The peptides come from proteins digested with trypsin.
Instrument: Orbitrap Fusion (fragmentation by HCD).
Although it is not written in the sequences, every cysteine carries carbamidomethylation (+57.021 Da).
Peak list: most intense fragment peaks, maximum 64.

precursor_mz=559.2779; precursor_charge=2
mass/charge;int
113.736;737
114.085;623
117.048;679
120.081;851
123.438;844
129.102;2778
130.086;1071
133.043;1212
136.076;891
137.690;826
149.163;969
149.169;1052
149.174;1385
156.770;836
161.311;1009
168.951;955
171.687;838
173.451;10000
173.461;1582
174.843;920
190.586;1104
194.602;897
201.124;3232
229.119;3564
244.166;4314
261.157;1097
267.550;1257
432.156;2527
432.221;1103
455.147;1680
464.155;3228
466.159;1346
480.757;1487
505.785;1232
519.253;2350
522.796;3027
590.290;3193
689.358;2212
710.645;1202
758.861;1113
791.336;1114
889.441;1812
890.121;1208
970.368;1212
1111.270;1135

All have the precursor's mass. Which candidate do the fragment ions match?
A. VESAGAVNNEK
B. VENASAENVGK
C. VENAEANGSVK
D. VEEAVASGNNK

Final answer: D, VEEAVASGNNK. Matched ions (b and y): 2 for A, 2 for B, 2 for C and 7 for D.

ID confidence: almost certain, 99%
Matched peaks: 261.157 -> y2; 432.221 -> y4; 519.253 -> y5; 590.290 -> y6; 689.358 -> y7; 889.441 -> y9; 229.119 -> b2; 129.102 -> y1-H2O; 130.086 -> y1-NH3; 201.124 -> a2